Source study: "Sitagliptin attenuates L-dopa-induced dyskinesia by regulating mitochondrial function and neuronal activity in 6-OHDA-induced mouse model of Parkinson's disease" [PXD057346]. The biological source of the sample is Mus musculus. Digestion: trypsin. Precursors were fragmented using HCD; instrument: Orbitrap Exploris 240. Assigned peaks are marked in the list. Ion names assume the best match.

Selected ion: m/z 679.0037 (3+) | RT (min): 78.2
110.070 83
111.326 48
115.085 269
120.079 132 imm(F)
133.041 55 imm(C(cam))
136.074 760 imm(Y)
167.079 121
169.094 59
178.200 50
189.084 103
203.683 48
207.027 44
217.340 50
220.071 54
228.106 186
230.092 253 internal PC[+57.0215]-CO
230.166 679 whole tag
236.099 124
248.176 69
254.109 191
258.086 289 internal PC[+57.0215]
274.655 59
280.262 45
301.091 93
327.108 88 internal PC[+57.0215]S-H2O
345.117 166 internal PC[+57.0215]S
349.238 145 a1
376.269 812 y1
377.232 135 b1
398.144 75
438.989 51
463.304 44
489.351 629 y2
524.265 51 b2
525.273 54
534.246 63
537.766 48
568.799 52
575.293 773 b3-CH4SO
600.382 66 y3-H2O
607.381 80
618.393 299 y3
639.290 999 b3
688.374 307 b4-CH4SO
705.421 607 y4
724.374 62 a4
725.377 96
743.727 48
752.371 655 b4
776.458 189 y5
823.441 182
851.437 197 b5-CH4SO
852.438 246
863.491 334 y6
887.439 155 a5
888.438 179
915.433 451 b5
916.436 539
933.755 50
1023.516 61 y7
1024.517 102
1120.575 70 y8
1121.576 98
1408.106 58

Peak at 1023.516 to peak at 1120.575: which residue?
The match is proline (P): gap 97.059, residue mass 97.053.

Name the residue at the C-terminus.
Lysine (K).

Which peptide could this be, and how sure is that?
[+229.1629]-FM[+15.9949]DLYPC[+57.0215]SASELK[+229.1629]
Reliability: near certain, 99%
Other contenders: none

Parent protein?
Cleavage stimulation factor subunit 3 (Cstf3, Q99LI7), residues 530 to 542; it is shared, with other genes numbering 1.

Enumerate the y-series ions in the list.
y1, y2, y3, y4, y5, y6, y7 and y8.